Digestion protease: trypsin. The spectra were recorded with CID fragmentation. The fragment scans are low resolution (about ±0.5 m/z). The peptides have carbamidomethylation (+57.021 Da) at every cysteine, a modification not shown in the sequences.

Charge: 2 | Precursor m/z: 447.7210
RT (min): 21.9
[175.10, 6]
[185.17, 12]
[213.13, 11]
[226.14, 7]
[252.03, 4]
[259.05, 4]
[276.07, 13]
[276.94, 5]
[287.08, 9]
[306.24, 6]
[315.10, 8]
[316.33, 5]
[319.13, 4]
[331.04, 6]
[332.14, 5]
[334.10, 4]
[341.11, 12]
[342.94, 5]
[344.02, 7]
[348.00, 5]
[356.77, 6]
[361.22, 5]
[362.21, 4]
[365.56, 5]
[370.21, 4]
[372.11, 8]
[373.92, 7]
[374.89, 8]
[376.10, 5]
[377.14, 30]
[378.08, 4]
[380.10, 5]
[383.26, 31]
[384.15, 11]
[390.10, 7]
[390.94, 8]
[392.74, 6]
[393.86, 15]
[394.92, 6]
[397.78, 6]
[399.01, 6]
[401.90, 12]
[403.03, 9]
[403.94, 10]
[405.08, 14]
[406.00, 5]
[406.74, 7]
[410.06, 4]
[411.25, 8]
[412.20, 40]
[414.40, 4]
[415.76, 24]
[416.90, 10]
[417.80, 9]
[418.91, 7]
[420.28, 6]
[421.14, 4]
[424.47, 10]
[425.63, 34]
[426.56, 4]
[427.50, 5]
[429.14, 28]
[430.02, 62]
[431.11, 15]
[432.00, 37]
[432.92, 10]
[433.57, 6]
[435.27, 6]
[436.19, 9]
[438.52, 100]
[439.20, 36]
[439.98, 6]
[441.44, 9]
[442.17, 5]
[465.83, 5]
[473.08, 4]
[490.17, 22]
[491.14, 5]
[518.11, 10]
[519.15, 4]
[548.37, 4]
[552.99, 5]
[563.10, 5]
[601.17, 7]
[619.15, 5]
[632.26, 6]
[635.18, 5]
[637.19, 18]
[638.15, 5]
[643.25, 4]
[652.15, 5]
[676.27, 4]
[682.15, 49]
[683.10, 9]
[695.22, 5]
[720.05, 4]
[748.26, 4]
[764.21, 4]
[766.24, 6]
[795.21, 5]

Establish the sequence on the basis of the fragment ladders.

In neutral form, the 2+ precursor at m/z 447.7210 has a mass of 893.427 Da.

y ions in order from the C-terminus, measured from water plus a proton (19.018):
y1 175.10: +156.08 = R
y2 276.07: +100.97 = T
y3 377.14: +101.07 = T
y4 490.17: +113.03 = L/I
y5 637.19: +147.02 = tentatively F, or M(+15.99)
y6 766.24: +129.05 = E
Spacing between the final y ion and MH+: 128.19 = a gap, perhaps K/Q, or A + G

The b-ion series, read from the N-terminus, with a start of 1.007 (one proton):
b? 405.08: +404.07 = an unassigned stretch
b? 518.11: +113.03 = L/I
Last b ion to MH+ minus water: 358.31 = an unassigned stretch

These steps get as far as <128.19>E<147.02>LTTR, leaving the gaps open. Read L as L or I.

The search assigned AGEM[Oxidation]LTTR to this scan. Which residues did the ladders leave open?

AG weighs 128.059, for the gap of 128.19.
M[Oxidation] weighs 147.035, for the gap of 147.02.
The peptide's calculated mass is 893.428 Da.

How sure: high, 99%
Ions assigned: y1 175.10, y2 276.07, y3 377.14, y4 490.17, y5 637.19, y6 766.24, y7^2 412.20, b4 405.08, b5 518.11, y2-NH3 259.05, y6-H2O 748.26, b6-H2O 601.17, p-H2O^2 438.52, y3+i 378.08, b4+i 406.00, y4+i 491.14, b5+i 519.15, y5+i 638.15